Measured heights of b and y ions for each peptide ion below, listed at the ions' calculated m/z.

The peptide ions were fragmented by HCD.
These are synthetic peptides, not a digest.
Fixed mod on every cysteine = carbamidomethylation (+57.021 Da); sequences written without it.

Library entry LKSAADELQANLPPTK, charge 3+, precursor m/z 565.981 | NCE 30
productMz=147.113 | height=18 | ion=y1
productMz=242.186 | height=6 | ion=b2
productMz=248.160 | height=2 | ion=y2
productMz=329.218 | height=2 | ion=b3
productMz=345.213 | height=12 | ion=y3
productMz=358.185 | height=2 | ion=b7++
productMz=414.727 | height=3 | ion=b8++
productMz=434.748 | height=3 | ion=y8++
productMz=442.266 | height=100 | ion=y4
productMz=471.293 | height=3 | ion=b5
productMz=478.756 | height=4 | ion=b9++
productMz=555.350 | height=12 | ion=y5
productMz=586.320 | height=8 | ion=b6
productMz=627.838 | height=6 | ion=b12++
productMz=669.393 | height=24 | ion=y6
productMz=715.362 | height=35 | ion=b7
productMz=740.430 | height=44 | ion=y7
productMz=791.925 | height=8 | ion=y15++
productMz=828.446 | height=16 | ion=b8
productMz=868.489 | height=19 | ion=y8
productMz=956.505 | height=3 | ion=b9

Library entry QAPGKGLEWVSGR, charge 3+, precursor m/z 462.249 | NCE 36
productMz=175.119 | height=67 | ion=y1
productMz=200.103 | height=11 | ion=b2
productMz=232.140 | height=27 | ion=y2
productMz=319.172 | height=100 | ion=y3
productMz=418.241 | height=92 | ion=y4
productMz=516.285 | height=9 | ion=y9++
productMz=544.796 | height=7 | ion=y10++
productMz=593.322 | height=17 | ion=y11++
productMz=604.320 | height=93 | ion=y5
productMz=733.363 | height=44 | ion=y6
productMz=846.447 | height=15 | ion=y7
productMz=903.468 | height=62 | ion=y8
productMz=1031.563 | height=8 | ion=y9
productMz=1088.585 | height=14 | ion=y10

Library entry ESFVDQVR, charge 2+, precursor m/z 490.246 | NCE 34
productMz=175.119 | height=17 | ion=y1
productMz=217.082 | height=6 | ion=b2
productMz=274.187 | height=8 | ion=y2
productMz=308.674 | height=1 | ion=y5++
productMz=364.150 | height=1 | ion=b3
productMz=382.208 | height=1 | ion=y6++
productMz=402.246 | height=36 | ion=y3
productMz=517.273 | height=100 | ion=y4
productMz=616.341 | height=62 | ion=y5
productMz=763.410 | height=27 | ion=y6
productMz=850.442 | height=8 | ion=y7

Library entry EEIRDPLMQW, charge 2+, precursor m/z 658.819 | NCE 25
productMz=205.097 | height=34 | ion=y1
productMz=259.092 | height=5 | ion=b2
productMz=333.156 | height=34 | ion=y2
productMz=370.682 | height=1 | ion=b6++
productMz=372.177 | height=1 | ion=b3
productMz=427.224 | height=5 | ion=b7++
productMz=464.196 | height=9 | ion=y3
productMz=492.745 | height=7 | ion=b8++
productMz=528.278 | height=4 | ion=b4
productMz=556.774 | height=15 | ion=b9++
productMz=643.305 | height=9 | ion=b5
productMz=674.333 | height=4 | ion=y5
productMz=740.357 | height=3 | ion=b6
productMz=789.360 | height=2 | ion=y6
productMz=853.441 | height=57 | ion=b7
productMz=945.461 | height=5 | ion=y7
productMz=984.482 | height=100 | ion=b8
productMz=1058.545 | height=5 | ion=y8
productMz=1112.541 | height=62 | ion=b9
productMz=1187.588 | height=1 | ion=y9

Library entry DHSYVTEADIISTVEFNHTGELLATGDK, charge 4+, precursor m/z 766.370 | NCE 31
productMz=147.113 | height=11 | ion=y1
productMz=253.093 | height=14 | ion=b2
productMz=262.140 | height=6 | ion=y2
productMz=319.161 | height=17 | ion=y3
productMz=340.125 | height=8 | ion=b3
productMz=416.677 | height=2 | ion=b7++
productMz=420.209 | height=22 | ion=y4
productMz=452.196 | height=5 | ion=b8++
productMz=491.246 | height=22 | ion=y5
productMz=503.188 | height=13 | ion=b4
productMz=509.709 | height=8 | ion=b9++
productMz=566.251 | height=7 | ion=b10++
productMz=571.296 | height=6 | ion=y11++
productMz=602.257 | height=34 | ion=b5
productMz=604.330 | height=9 | ion=y6
productMz=622.793 | height=2 | ion=b11++
productMz=628.318 | height=8 | ion=y12++
productMz=701.852 | height=14 | ion=y13++
productMz=703.305 | height=12 | ion=b6
productMz=717.414 | height=6 | ion=y7
productMz=766.367 | height=41 | ion=b14++
productMz=766.373 | height=41 | ion=y14++
productMz=815.907 | height=22 | ion=y15++
productMz=832.347 | height=22 | ion=b7
productMz=866.431 | height=21 | ion=y16++
productMz=903.478 | height=11 | ion=y9
productMz=909.947 | height=67 | ion=y17++
productMz=966.489 | height=30 | ion=y18++
productMz=1004.526 | height=19 | ion=y10
productMz=1018.411 | height=100 | ion=b9
productMz=1080.545 | height=2 | ion=y20++
productMz=1131.495 | height=29 | ion=b10
productMz=1141.585 | height=13 | ion=y11
productMz=1255.628 | height=10 | ion=y12
productMz=1402.696 | height=7 | ion=y13
productMz=1531.728 | height=5 | ion=b14
productMz=1531.739 | height=5 | ion=y14

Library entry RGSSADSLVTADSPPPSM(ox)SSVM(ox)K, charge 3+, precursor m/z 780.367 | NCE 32
productMz=147.113 | height=11 | ion=y1
productMz=294.148 | height=8 | ion=y2
productMz=387.691 | height=11 | ion=b8++
productMz=388.194 | height=7 | ion=b4
productMz=437.225 | height=13 | ion=b9++
productMz=449.704 | height=14 | ion=y8++
productMz=487.749 | height=27 | ion=b10++
productMz=498.230 | height=51 | ion=y9++
productMz=546.757 | height=100 | ion=y10++
productMz=567.281 | height=7 | ion=y5
productMz=574.258 | height=32 | ion=b6
productMz=661.290 | height=49 | ion=b7
productMz=774.374 | height=96 | ion=b8
productMz=873.442 | height=82 | ion=b9
productMz=898.401 | height=30 | ion=y8
productMz=974.490 | height=22 | ion=b10
productMz=995.454 | height=71 | ion=y9
productMz=1045.527 | height=10 | ion=b11
productMz=1092.506 | height=44 | ion=y10
productMz=1160.554 | height=59 | ion=b12
productMz=1179.538 | height=11 | ion=y11
productMz=1247.586 | height=56 | ion=b13

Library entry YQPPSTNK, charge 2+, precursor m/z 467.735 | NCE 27
productMz=147.113 | height=1 | ion=y1
productMz=261.156 | height=1 | ion=y2
productMz=273.648 | height=1 | ion=y5++
productMz=292.129 | height=32 | ion=b2
productMz=322.174 | height=19 | ion=y6++
productMz=362.203 | height=1 | ion=y3
productMz=389.182 | height=1 | ion=b3
productMz=449.235 | height=1 | ion=y4
productMz=546.288 | height=5 | ion=y5
productMz=643.341 | height=100 | ion=y6
productMz=771.400 | height=1 | ion=y7

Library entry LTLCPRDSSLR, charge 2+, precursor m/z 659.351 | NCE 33
productMz=175.119 | height=94 | ion=y1
productMz=215.139 | height=36 | ion=b2
productMz=288.203 | height=12 | ion=y2
productMz=375.235 | height=3 | ion=y3
productMz=415.728 | height=27 | ion=y7++
productMz=462.267 | height=100 | ion=y4
productMz=488.254 | height=3 | ion=b4
productMz=495.743 | height=5 | ion=y8++
productMz=552.285 | height=14 | ion=y9++
productMz=577.294 | height=17 | ion=y5
productMz=602.809 | height=15 | ion=y10++
productMz=741.408 | height=13 | ion=b6
productMz=830.448 | height=3 | ion=y7
productMz=856.435 | height=76 | ion=b7
productMz=1030.499 | height=16 | ion=b9
productMz=1143.583 | height=25 | ion=b10